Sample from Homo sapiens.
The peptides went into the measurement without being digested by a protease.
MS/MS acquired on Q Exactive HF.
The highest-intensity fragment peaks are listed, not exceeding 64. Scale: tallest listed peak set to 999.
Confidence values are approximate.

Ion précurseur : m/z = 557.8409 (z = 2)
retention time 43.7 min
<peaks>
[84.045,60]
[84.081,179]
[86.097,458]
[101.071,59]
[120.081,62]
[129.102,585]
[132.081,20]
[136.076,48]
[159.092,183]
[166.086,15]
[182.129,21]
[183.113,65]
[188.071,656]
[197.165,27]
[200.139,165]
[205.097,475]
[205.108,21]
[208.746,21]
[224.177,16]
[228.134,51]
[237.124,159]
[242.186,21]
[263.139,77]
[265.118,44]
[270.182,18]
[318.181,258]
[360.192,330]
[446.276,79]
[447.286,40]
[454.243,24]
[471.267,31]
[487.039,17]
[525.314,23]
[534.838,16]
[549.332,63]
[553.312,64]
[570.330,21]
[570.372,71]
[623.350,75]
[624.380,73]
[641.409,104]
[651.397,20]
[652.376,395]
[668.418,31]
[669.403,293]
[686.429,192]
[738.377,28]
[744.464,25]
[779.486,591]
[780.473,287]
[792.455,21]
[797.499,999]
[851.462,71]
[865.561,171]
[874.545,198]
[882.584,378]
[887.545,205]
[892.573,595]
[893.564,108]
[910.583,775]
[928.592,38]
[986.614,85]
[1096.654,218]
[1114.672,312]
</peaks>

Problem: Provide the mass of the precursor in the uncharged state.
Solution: Multiplying (m/z − 1.00728) by 2 gives a neutral mass of 1113.667 Da.

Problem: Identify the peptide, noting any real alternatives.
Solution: QVSRVVKLW 0.99

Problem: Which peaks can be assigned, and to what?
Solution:
immonium Q-NH3: 84.045
immonium K-NH3: 84.081
immonium L/I: 86.097
a1+: 101.071
immonium W: 159.092
a2+: 200.139
y1+: 205.097
b2+: 228.134
int. KL: 242.186
y2+: 318.181
y3+: 446.276
b8-NH3++: 447.286
b4-NH3+: 454.243
b4+: 471.267
parent-NH3++: 549.332
b5-NH3+: 553.312
b5+: 570.330
a6+: 641.409
b6-H2O+: 651.397
b6-NH3+: 652.376
b6+: 669.403
b7-H2O+: 779.486
b7-NH3+: 780.473
b7+: 797.499
a8+: 882.584
y7+: 887.545
b8-H2O+: 892.573
b8-NH3+: 893.564
b8+: 910.583
y8+: 986.614
parent+: 1114.672

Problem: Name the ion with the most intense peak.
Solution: mz=797.499; ion=b7+; description=the first 7 residues (QVSRVVK), charge 1+

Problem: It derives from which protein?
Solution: Coatomer subunit beta' (COPB2, P35606), residues 765 to 773.